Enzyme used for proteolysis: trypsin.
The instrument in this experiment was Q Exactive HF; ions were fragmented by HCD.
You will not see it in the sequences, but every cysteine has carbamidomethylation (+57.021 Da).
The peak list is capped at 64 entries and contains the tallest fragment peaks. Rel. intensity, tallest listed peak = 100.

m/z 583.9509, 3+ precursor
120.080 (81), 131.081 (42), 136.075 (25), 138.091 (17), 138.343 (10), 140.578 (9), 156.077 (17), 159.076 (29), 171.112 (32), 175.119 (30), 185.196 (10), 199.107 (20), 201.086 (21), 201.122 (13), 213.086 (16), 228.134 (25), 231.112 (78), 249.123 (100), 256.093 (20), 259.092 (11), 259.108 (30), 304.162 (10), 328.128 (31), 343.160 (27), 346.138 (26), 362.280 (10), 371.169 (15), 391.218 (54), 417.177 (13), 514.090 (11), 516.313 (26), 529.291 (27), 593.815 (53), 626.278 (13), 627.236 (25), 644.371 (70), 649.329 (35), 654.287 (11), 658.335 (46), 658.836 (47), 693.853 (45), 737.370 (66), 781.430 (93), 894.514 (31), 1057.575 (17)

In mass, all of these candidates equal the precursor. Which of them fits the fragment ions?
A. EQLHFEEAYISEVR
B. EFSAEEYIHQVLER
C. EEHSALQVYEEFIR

B: EFSAEEYIHQVLER.

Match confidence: firm, 99%
Explained peaks: immonium F = 120.080, int SA-28 = 131.081, immonium Y = 136.075, int SA = 159.076, y1 = 175.119, int AE = 201.086, int QV = 228.134, a2 = 249.123, int EE = 259.092, b2-18 = 259.108, y2 = 304.162, b3-18 = 346.138, y6(2+) = 391.218, b4-18 = 417.177, y4 = 516.313, y8(2+) = 529.291, y9(2+) = 593.815, y5 = 644.371, y10-18(2+) = 649.329, y10(2+) = 658.335, y10(2+) 13C = 658.836, y11(2+) = 693.853, y12(2+) = 737.370, y6 = 781.430, y7 = 894.514, y8 = 1057.575